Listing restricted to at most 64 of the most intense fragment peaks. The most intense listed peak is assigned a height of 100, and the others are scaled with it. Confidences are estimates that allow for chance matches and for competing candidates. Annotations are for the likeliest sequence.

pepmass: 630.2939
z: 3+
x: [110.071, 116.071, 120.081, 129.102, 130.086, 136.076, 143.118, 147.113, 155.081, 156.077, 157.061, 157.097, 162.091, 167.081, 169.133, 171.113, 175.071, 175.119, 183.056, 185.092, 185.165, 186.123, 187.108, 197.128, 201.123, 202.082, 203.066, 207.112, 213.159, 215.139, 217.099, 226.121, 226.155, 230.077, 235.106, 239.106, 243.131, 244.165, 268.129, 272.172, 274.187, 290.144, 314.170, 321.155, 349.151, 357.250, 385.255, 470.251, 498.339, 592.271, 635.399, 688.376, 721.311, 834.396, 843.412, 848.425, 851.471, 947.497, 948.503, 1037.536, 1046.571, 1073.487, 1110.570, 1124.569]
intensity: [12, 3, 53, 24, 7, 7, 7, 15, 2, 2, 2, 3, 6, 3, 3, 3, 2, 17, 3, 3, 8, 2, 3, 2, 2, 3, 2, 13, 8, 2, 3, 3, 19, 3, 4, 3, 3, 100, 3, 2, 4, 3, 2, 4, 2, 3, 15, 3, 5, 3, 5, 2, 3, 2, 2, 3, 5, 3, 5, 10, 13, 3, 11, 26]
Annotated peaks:
110.07	imm H
120.08	imm F
175.12	y1+
207.11	a2+
217.10	b2-H2O+
235.11	b2+
385.26	y3+
498.34	y4+
635.40	y5+
851.47	y7+
1037.54	y9+
1124.57	y10+
Rank 1: FSSDDNVSGESEHLPIR (prob. 0.99)
Modified residues: none; Elemental formula: C79H121N23O31; Theoretical neutral mass: 1887.8599 Da; Precursor mass error: -0.0 ppm; Cleavages seen: 8 of 16; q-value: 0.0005; Precursor neutral mass: 1887.860 Da

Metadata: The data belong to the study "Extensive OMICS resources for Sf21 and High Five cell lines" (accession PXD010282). Species in the dataset: Spodoptera frugiperda and Trichoplusia ni. Experimental condition: strain: Sf21; material: cells; extract: tryptic peptides, high pH reversed-phase prefractionated; method: MaxQuant Andromeda peak list, HCD FTMS. Proteins were cut into peptides with trypsin. Fragment m/z values are singly charged equivalents where a charge could be assigned, and as recorded otherwise.